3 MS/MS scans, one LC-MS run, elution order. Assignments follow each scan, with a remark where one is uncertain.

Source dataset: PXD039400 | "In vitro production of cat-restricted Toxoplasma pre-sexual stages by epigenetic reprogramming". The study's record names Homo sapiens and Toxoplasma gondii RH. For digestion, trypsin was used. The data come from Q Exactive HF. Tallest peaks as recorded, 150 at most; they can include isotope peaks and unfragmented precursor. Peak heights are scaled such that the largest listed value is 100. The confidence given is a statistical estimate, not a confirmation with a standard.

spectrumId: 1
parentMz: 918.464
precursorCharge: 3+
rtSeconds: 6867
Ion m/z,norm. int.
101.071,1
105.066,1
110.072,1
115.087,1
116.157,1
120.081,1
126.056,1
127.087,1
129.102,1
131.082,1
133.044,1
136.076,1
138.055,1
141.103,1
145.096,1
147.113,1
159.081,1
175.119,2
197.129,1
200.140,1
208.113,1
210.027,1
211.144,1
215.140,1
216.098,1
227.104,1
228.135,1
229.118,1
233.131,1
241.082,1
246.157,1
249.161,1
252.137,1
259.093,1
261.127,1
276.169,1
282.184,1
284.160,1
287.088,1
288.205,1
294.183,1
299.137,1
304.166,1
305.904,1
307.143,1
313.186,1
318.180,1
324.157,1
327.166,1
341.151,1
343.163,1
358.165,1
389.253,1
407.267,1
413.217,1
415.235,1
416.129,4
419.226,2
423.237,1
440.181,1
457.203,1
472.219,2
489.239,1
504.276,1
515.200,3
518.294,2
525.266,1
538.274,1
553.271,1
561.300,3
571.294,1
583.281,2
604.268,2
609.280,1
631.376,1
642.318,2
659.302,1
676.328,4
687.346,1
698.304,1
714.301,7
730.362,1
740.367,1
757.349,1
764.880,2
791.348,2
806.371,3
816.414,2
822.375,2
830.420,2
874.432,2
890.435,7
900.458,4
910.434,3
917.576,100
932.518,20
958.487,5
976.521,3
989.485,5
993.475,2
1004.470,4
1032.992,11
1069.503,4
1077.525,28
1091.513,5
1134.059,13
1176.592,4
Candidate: NINAAIGIC(cam)SAHAALQDRPGSEDLTR at M+3, likely, 80% / NIN(deam)AAIGIC(cam)SAHAALQDRPGSEDLTR at M+2, unlikely, 5%
A deamidated peptide is hard to tell from a heavier isotope of the unmodified one.
Identified fragments for the first candidate: 1077.525 -> y20^2+, 1134.059 -> y21^2+, 910.434 -> b9-NH3, 874.432 -> y8, 175.119 -> y1, 764.880 -> y14^2+, 228.135 -> b2, 413.217 -> b4, 313.186 -> internal-ALQ, 200.140 -> a2, 504.276 -> y4, 389.253 -> y3, 276.169 -> y2, 110.072 -> H immonium, 101.071 -> Q immonium, 133.044 -> C(cam) immonium

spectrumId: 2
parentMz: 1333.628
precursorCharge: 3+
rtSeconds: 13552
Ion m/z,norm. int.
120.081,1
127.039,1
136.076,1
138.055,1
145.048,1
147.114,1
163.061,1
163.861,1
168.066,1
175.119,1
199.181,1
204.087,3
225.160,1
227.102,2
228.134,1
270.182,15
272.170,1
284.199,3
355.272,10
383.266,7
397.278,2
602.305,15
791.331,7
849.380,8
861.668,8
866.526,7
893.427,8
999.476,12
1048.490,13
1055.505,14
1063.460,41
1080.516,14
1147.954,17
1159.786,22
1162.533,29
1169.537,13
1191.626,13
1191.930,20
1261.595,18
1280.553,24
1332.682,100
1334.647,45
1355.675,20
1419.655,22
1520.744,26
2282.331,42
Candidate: VGLIIGTGFNAC(cam)YVEPEASNYGYTGTVVNM(ox)EAGNFHK at M+3, possible, 55% / VGLIIGTGFN(deam)AC(cam)YVEPEASNYGYTGTVVNM(ox)EAGNFHK at M+2, unlikely, 20% / VGLIIGTGFNAC(cam)YVEPEASN(deam)YGYTGTVVNM(ox)EAGNFHK at M+2, unlikely, 15%
A deamidated peptide is hard to tell from a heavier isotope of the unmodified one.
Protein's organism: Toxoplasma gondii
Identified fragments for the first candidate: 1063.460 -> y9, 1162.533 -> y10, 1520.744 -> y14, 1419.655 -> y13, 1355.675 -> y13-CH4SO, 1261.595 -> y11, 270.182 -> b3, 602.305 -> y5, 355.272 -> a4, 383.266 -> b4, 284.199 -> internal-GLI, 397.278 -> internal-GLII, 136.076 -> Y immonium, 147.114 -> y1, 120.081 -> F immonium

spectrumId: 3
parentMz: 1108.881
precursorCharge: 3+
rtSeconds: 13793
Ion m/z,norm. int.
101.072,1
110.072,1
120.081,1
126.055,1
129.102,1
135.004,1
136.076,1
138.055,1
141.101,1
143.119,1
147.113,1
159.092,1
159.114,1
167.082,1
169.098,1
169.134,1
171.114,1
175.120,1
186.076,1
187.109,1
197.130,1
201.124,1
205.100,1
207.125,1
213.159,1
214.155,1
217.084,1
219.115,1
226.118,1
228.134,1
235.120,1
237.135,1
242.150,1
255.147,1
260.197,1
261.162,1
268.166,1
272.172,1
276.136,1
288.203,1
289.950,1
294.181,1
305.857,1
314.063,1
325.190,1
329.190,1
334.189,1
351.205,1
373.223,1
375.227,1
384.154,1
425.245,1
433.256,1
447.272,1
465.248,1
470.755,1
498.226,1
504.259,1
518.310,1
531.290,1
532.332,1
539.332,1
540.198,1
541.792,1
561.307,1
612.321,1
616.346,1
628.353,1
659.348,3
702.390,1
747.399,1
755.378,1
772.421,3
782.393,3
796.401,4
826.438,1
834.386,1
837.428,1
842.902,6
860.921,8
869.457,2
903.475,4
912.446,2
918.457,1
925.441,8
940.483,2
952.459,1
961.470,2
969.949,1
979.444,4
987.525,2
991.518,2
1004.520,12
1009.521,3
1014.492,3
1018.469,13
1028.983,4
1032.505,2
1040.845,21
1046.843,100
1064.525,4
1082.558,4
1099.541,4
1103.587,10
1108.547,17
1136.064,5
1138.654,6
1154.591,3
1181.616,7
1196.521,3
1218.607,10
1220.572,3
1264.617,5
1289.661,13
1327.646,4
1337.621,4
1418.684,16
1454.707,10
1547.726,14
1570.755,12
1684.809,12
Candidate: SVPPVGNFSGLAAAVGTDHEEADVTMLQSATPR, probable, 90%
Bonds covered: 20 of 32
Protein's organism: Toxoplasma gondii
Stretches of unproven order: S1-V2, P4-N7, F8-S9, G10-A14, G16-D18, S29-A30
Identified fragments: 1046.843 -> y31^3+, 1418.684 -> y13, 1547.726 -> y14, 1018.469 -> b21^2+, 1289.661 -> y12, 1004.520 -> y9, 1684.809 -> y15, 1103.587 -> y10, 1218.607 -> y11, 925.441 -> b10-NH3, 842.902 -> y15^2+, 1028.983 -> y19^2+, 979.444 -> y18^2+, 903.475 -> y8, 1337.621 -> y26^2+, 772.421 -> y7, 1220.572 -> y24^2+, 1014.492 -> y30^3+, 659.348 -> y6, 531.290 -> y5, 465.248 -> internal-PPVGN, 834.386 -> y15-NH3^2+, 294.181 -> internal-VPP, 351.205 -> internal-PPVG, 272.172 -> y2, 175.120 -> y1, 373.223 -> y3, 242.150 -> internal-GLA, 159.114 -> a2, 120.081 -> F immonium, 110.072 -> H immonium, 255.147 -> y2-NH3, 228.134 -> internal-AVG, 169.098 -> b2-H2O, 187.109 -> b2, 101.072 -> Q immonium